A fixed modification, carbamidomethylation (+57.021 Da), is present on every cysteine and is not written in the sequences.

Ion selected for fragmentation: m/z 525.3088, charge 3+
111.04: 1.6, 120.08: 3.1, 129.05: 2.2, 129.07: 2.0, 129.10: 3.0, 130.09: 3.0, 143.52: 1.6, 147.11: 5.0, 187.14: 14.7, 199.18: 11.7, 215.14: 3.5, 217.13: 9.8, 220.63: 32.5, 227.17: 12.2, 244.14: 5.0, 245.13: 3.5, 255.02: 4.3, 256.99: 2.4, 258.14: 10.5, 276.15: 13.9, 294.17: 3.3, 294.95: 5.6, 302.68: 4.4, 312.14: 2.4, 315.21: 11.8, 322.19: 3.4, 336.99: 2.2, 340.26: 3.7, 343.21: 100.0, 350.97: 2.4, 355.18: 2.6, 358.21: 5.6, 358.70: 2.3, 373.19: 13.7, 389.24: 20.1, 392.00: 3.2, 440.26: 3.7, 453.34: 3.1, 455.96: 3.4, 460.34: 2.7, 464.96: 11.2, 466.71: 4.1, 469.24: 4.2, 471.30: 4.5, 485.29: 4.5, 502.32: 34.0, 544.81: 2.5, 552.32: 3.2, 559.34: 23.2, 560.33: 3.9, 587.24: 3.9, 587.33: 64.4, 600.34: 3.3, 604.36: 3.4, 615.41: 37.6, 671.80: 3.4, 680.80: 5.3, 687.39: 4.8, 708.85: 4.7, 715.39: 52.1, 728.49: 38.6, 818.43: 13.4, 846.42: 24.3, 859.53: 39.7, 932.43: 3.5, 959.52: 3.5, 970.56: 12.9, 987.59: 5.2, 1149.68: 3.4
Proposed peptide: RSVPFQMLLLLEK
Match confidence: high
Mods: none; Chemical formula: C73H124N18O18S; Monoisotopic mass: 1572.9062 Da; Share of listed intensity explained: 80%; Backbone bonds with an ion: 11 of 12; Species: Homo sapiens; Precursor neutral mass: 1572.905 Da; Residues the ladder does not order: R1-S2
Peak annotations: 147.11 -> y1; 276.15 -> y2; 389.24 -> y3; 502.32 -> y4; 615.41 -> y5; 728.49 -> y6; 859.53 -> y7; 987.59 -> y8; 244.14 -> b2; 343.21 -> b3; 440.26 -> b4; 220.63 -> b4++; 587.33 -> b5; 294.17 -> b5++; 715.39 -> b6; 846.42 -> b7; 959.52 -> b8; 129.10 -> y1-H2O; 130.09 -> y1-NH3; 258.14 -> y2-H2O; 485.29 -> y4-NH3; 970.56 -> y8-NH3; 315.21 -> a3; 687.39 -> a6; 818.43 -> a7; 199.18 -> int. LL-CO; 217.13 -> int. PF-CO; 227.17 -> int. LL; 245.13 -> int. PF; 340.26 -> int. LLL; 358.21 -> int. MLL; 373.19 -> int. PFQ; 453.34 -> int. LLLL; 471.30 -> int. MLLL; 120.08 -> imm. F

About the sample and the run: The biological source of the sample is Homo sapiens. Proteins were proteolysed with trypsin. Fragmentation method: HCD.